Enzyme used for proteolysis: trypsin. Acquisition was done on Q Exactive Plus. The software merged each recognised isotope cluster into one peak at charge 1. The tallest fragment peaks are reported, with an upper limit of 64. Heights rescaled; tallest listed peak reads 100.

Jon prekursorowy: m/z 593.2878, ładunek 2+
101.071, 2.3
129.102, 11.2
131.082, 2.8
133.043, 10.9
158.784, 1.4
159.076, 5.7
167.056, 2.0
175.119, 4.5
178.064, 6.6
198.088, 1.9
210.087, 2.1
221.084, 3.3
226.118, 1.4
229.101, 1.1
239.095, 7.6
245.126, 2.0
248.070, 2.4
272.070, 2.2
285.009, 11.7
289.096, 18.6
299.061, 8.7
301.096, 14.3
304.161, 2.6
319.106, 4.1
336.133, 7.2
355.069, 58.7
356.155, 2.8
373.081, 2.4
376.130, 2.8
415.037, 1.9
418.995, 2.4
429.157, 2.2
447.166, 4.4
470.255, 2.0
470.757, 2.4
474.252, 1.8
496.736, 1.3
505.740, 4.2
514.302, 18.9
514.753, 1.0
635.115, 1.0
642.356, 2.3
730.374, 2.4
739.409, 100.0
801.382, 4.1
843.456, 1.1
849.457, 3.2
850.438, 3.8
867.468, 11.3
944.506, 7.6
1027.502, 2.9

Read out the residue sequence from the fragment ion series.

The uncharged mass of the precursor at m/z 593.2878 (2+) is 1184.561 Da.

y series from the C-terminal end, starting value H2O + H+ (19.018):
y1 175.119: +156.101 = R
y2 304.161: +129.042 = E
y4 514.302: +210.141 = a mass that would fit L/I + P
y5 642.356: +128.054 = Q
y6 739.409: +97.053 = P
y7 867.468: +128.059 = Q
y8 1027.502: +160.034 = C(+57.02)
Delta (MH+ - last y): 158.07 = a mass that would fit A + S, or G + T

The b ladder begins at 1.007 (a proton) and is read from the N-terminus:
b2 159.076: +158.069 = a mass that would fit A + S, or G + T
b3 319.106: +160.030 = C(+57.02)
b4 447.166: +128.060 = Q

That gives <gap 158.069>C(cam)QPQ<gap 210.141>ER; these steps do not settle the rest.

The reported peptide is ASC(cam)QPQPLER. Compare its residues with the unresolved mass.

The gap of 158.069 is AS, calculated 158.069.
The gap of 210.141 is PL, calculated 210.137.
Its calculated mass is 1184.561 Da, and the precursor gives 1184.561.

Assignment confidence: 99%
Labelled peaks: 101.071 immonium Q; 131.082 a2; 133.043 immonium C(cam); 159.076 b2; 175.119 y1; 226.118 internal QP; 248.070 internal SC(cam); 289.096 internal C(cam)Q; 301.096 b3-H2O; 304.161 y2; 319.106 b3; 376.130 internal SC(cam)Q; 429.157 b4-H2O; 447.166 b4; 505.740 y8-NH3(2+); 514.302 y4; 642.356 y5; 739.409 y6; 849.457 y7-H2O; 850.438 y7-NH3; 867.468 y7; 1027.502 y8